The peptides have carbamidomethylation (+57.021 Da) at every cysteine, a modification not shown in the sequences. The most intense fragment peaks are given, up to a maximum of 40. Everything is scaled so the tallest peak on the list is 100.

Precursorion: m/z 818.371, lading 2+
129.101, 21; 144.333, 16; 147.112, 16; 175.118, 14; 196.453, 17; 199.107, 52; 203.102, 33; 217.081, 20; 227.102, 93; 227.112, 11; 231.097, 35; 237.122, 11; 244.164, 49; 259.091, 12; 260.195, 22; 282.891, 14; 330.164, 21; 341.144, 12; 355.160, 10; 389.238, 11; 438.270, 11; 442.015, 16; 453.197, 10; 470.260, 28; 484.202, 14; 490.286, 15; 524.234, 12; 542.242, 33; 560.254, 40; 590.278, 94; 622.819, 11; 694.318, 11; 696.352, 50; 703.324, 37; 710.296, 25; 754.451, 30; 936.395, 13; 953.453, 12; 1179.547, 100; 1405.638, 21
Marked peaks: {"y1": 147.112, "y2": 244.164, "y4": 470.260, "y6": 696.352, "y8": 953.453, "y10": 1179.547, "y10^2": 590.278, "y12": 1405.638, "y12^2": 703.324, "b2": 231.097, "y1-H2O": 129.101, "y12-H2O^2": 694.318, "a2": 203.102, "EP-CO internal": 199.107, "EP internal": 227.102, "PEQ internal": 355.160, "EPEP internal": 453.197, "EPEQ internal": 484.202, "PEPEQE internal": 710.296}
Best candidate: TEPEPEQEPEPEPK
Conf.: very high
Formula: C70H106N16O29; Calculated monoisotopic mass: 1634.7312 Da; Cleavages seen: 7 of 13; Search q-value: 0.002; Organism: Sparus aurata; Observed mass: 1634.727 Da

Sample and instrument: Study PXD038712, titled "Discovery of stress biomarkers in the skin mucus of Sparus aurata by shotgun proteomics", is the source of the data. Source organism: Sparus aurata. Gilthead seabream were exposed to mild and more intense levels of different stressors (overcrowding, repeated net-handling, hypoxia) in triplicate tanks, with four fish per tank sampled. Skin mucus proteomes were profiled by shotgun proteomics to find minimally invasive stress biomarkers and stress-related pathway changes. Conditions of this sample: material: skin mucus; treatment: repeated net-handling. Enzyme used for proteolysis: trypsin. For these measurements the instrument was Q Exactive.